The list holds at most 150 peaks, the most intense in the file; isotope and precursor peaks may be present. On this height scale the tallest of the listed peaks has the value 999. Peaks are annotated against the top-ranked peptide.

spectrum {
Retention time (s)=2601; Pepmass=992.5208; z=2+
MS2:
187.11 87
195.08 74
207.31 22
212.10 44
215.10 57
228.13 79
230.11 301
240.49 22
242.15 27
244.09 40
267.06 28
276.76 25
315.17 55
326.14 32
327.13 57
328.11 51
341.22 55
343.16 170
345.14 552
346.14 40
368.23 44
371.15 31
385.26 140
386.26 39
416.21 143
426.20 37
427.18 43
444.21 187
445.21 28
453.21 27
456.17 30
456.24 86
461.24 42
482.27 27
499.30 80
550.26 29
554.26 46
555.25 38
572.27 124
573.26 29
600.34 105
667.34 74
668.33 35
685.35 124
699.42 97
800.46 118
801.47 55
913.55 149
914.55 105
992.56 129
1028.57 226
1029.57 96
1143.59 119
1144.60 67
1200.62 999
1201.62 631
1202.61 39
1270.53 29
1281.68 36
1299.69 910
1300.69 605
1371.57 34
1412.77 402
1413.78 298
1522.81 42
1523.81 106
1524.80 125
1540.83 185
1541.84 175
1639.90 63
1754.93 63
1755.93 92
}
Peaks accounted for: y3 +PLR 385.26 | y4 +N 499.30 | y5 +T 600.34 | y6 +V 699.42 | y7 +T 800.46 | y8 +L 913.55 | y9 +D 1028.57 | y10 +D 1143.59 | y11 +G 1200.62 | y12 +V 1299.69 | y13 +I 1412.77 | y14 +Q 1540.83 | y15 +V 1639.90 | y16 +D 1754.93 | b2 +TQ 230.11 | b3 +D 345.14 | b4 +V 444.21 | b5 +Q 572.27 | b6 +I 685.35 | y3-NH3 368.23 | y4-NH3 482.27 | y12-H2O 1281.68 | y14-H2O 1522.81 | y14-NH3 1523.81 | b2-H2O 212.10 | b3-H2O 327.13 | b3-NH3 328.11 | b4-H2O 426.20 | b4-NH3 427.18 | b5-H2O 554.26 | b6-H2O 667.34 | a4 416.21 | int. DV-CO 187.11 | int. DV 215.10 | int. VQ 228.13 | int. QI 242.15 | int. QD 244.09 | int. VTN 315.17 | int. VQI 341.22 | int. QDV 343.16 | int. DVQI 456.24 | b3 isotope 346.14 | y3 isotope 386.26 | b4 isotope 445.21 | b5 isotope 573.26 | y7 isotope 801.47 | y8 isotope 914.55 | y9 isotope 1029.57 | y10 isotope 1144.60 | y11 isotope 1201.62 | y12 isotope 1300.69 | y13 isotope 1413.78 | y14-NH3 isotope 1524.80 | y14 isotope 1541.84 | y16 isotope 1755.93
Interpretation: TQDVQIVGDDLTVTNPLR
Estimated probability: 99%
Mods: none
Calculated monoisotopic mass: 1983.0273 Da
Mass error: -0.1 ppm
Cleavages seen: 14 of 17
Protein match: Enolase (CTHT_0067300, G0SGR6)
Position in protein: 314-331
Taxon: Chaetomium thermophilum

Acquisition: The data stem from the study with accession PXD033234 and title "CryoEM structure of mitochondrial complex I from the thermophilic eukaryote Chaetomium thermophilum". The sample derives from Thermochaetoides thermophila. The sample: material: purified mitochondrial complex I. The digestion used trypsin. Which instrument and fragmentation? Orbitrap Fusion Lumos and HCD.